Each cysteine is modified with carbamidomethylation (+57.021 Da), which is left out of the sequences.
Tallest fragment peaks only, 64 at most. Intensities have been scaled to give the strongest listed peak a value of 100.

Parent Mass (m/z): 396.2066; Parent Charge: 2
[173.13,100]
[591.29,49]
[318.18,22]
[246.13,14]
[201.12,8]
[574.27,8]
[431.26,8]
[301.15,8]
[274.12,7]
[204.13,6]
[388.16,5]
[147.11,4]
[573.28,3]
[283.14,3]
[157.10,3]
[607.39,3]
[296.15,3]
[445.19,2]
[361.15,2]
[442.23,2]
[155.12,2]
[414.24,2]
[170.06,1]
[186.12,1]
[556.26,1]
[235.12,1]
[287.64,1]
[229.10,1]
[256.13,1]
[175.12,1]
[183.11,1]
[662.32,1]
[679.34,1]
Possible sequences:
1) SICINGK	very high, 99%
Elemental formula: C32H58N10O11S
Monoisotopic mass: 790.4007 Da
Precursor mass error: -2.6 ppm
Share of listed intensity explained: 91%
Bond coverage: 5 of 6
Neutral mass: 790.399 Da
Order taken from the database: S1-I2
Peak assignments:
m/z 173.13: a2
m/z 591.29: y5
m/z 318.18: y3
m/z 246.13: int IC-CO
m/z 201.12: b2
m/z 574.27: y5-NH3
m/z 431.26: y4
m/z 301.15: y3-NH3
m/z 274.12: int IC
m/z 204.13: y2
m/z 388.16: int CIN
m/z 147.11: y1
m/z 296.15: y5(2+)
m/z 445.19: int CING
m/z 361.15: b3
m/z 414.24: y4-NH3
m/z 186.12: y2-H2O
m/z 287.64: y5-NH3(2+)
m/z 183.11: b2-H2O

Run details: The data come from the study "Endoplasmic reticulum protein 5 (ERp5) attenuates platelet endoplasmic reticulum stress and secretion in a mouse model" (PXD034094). Taxonomy: Mus musculus. The peptides result from digestion with trypsin. For these measurements the instrument was Q Exactive HF and fragmentation was done by HCD.